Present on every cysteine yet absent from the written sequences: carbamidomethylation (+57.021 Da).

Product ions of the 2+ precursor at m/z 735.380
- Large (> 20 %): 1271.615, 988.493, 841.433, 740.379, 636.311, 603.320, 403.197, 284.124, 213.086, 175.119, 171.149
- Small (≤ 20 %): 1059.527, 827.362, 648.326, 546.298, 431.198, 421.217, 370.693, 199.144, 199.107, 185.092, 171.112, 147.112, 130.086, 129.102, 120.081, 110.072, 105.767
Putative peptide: VVPDAFTHGTAAQR [secure]
Elemental formula: C64H100N20O20
Explained intensity: 86%
Cleavages seen: 8 of 13
Ion assignments:
175.12 y1
546.30 y5
603.32 y6
740.38 y7
370.69 y7 2+
841.43 y8
421.22 y8 2+
988.49 y9
1059.53 y10
1271.62 y12
636.31 y12 2+
199.14 b2
648.33 b13 2+
171.15 a2
185.09 internal PD-CO
213.09 internal PD
284.12 internal PDA
110.07 immonium H
120.08 immonium F

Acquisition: The sample derives from Hyphomicrobium sp. MC8b. The sample: strain: MC8b; material: cells; medium: mineral minimal medium; time: exponential phase; genome: PRJEB40967. Protease for the digest: trypsin. The measurements were made on Q Exactive HF.